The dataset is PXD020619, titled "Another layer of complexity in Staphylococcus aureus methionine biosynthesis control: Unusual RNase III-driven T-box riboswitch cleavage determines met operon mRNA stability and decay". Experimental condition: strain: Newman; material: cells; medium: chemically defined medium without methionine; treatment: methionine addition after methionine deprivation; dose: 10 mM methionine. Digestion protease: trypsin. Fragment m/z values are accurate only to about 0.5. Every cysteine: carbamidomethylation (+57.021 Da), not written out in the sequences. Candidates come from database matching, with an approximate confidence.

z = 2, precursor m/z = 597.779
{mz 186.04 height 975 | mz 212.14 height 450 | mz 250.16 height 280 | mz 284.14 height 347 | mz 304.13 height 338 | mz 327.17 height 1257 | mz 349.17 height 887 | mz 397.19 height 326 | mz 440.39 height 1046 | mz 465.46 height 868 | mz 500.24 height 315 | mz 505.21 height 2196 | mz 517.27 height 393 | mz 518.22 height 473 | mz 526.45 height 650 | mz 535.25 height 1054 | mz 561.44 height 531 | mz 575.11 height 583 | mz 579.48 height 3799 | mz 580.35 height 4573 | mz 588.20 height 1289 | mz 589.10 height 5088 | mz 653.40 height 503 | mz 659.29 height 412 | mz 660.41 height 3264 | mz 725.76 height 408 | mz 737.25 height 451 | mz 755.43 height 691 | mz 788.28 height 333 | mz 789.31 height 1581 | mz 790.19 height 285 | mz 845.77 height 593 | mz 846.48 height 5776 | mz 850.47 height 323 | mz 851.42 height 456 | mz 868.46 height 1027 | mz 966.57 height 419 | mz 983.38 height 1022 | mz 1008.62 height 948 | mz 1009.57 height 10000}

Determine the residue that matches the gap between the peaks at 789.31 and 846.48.
A residue mass of 57.02, that of glycine (G), matches the observed gap of 57.17.

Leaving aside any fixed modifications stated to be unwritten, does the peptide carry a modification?
Yes, the peptide bears a heavy SILAC label on K11.

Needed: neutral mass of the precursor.
First m/z − 1.00728, then × 2: 1193.543 Da.

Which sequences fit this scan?
GQYGEGYIDGK(+8)
Confidence in the match: 99%
Alternative assignments: nothing close

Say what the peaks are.
y2 +GK(+8) (212.14), y3 +D (327.17), y4 +I (440.39), y6 +GY (660.41), y7 +E (789.31), y8 +G (846.48), y9 +Y (1009.57), y9++ (505.21), b2 +GQ (186.04), b3 +Y (349.17), b5 +GE (535.25), b7 +GY (755.43), b8 +I (868.46), b9 +D (983.38), b5-H2O (517.27), b5-NH3 (518.22), b7-H2O (737.25), b8-H2O (850.47), b8-NH3 (851.42), b9-NH3 (966.57), p-H2O++ (589.10), y7 isotope (790.19)

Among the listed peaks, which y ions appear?
y2, y3, y4, y6, y7, y8 and y9.

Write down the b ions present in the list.
b2, b3, b5, b7, b8 and b9.